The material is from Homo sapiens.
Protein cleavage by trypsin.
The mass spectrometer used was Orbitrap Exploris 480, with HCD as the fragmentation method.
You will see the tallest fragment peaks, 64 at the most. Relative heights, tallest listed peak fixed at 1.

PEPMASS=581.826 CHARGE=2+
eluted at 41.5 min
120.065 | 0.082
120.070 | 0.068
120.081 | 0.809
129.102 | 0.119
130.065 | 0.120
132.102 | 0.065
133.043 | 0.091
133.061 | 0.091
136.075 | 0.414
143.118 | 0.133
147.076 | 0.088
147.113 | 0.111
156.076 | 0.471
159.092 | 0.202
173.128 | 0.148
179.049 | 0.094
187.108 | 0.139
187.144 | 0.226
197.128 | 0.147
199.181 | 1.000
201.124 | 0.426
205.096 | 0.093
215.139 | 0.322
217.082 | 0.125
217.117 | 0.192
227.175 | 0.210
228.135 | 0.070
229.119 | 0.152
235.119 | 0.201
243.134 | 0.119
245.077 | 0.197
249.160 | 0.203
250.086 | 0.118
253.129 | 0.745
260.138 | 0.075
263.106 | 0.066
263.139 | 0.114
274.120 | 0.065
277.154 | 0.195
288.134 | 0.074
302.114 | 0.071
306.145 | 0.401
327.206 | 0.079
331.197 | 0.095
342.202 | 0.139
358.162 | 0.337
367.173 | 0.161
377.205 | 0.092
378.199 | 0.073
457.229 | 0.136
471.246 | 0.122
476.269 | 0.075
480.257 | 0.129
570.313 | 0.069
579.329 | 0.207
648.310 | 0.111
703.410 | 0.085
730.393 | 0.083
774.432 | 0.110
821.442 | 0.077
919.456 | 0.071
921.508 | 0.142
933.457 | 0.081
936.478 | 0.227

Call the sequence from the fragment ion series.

The neutral mass is 1161.637 Da for the 2+ precursor at m/z 581.826.

Stepping through the y ions from the C-terminus, beginning from water plus a proton (19.018):
y1 156.076: +137.058 = H
y2 253.129: +97.053 = P
y3 367.173: +114.044 = N
y4 480.257: +113.084 = L/I
y5 579.329: +99.072 = V
y? 936.478: +357.149 = a stretch that the mass alone does not identify
End of the y ladder to MH+: 226.17 = a gap consistent with L/I + L/I

b ladder, starting at 1.007 for a proton, read from the N-terminus:
b2 227.175: +226.168 = a gap consistent with L/I + L/I
b3 342.202: +115.027 = D
b4 471.246: +129.044 = E

Between the cleavages of b 471.246 and y 579.329, by the precursor mass: 113.08 = L/I

Putting the steps together: [226.168 Da]DELVLNPH. This is not a full sequence. I and L are not distinguished.

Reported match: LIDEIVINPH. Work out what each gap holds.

LI weighs 226.168, for the gap of 226.168.
Total: 1161.639 Da calculated, 1161.637 Da from the precursor.

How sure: 99%
Annotated peaks: y1 at 156.08; y2 at 253.13; y3 at 367.17; y4 at 480.26; y5 at 579.33; y8 at 936.48; b2 at 227.18; b3 at 342.20; b4 at 471.25; y2-H2O at 235.12; y8-NH3 at 919.46; a2 at 199.18; int. IDE at 358.16; int. DEIV at 457.23